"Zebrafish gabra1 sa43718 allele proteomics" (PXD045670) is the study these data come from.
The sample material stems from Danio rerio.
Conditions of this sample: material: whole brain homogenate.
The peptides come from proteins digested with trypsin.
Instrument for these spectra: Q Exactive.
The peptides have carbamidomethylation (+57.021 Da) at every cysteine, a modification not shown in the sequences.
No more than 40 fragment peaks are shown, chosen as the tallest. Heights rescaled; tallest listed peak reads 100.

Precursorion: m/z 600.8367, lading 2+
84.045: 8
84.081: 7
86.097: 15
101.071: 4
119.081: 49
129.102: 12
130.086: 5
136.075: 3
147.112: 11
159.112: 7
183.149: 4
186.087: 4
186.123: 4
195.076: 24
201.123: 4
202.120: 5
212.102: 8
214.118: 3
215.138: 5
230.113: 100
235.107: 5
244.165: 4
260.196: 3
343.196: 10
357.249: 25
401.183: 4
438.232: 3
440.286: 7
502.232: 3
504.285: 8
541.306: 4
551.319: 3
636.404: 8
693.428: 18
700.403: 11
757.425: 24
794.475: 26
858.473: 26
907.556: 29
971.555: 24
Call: TQLTGPVM[Oxidation]PIK - very high
PTMs: oxidation on M8
Precursor error: +0.4 ppm
Explained intensity: 77%
Cleavages seen: 8 of 10
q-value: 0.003
Protein match: Large ribosomal subunit protein eL13 (rpl13, Q90Z10)
Residues: 148-158
Organism: Danio rerio
Observed mass: 1199.659 Da
Specificity: one end was not made by the enzyme
Order not fixed by the main ion series: T1-Q2, P6-V7
Identified fragments: 84.045 [Q-17 immonium]; 84.081 [K-17 immonium]; 86.097 [L/I immonium]; 101.071 [Q immonium]; 129.102 [y1-18]; 130.086 [y1-17]; 147.112 [y1]; 202.120 [a2]; 212.102 [b2-18]; 215.138 [internal LT]; 230.113 [b2]; 260.196 [y2]; 343.196 [b3]; 357.249 [y3]; 401.183 [internal GPVM[Oxidation]]; 440.286 [y4-64]; 504.285 [y4]; 541.306 [y10-18^2]; 636.404 [y6-64]; 693.428 [y7-64]; 700.403 [y6]; 757.425 [y7]; 794.475 [y8-64]; 858.473 [y8]; 907.556 [y9-64]; 971.555 [y9]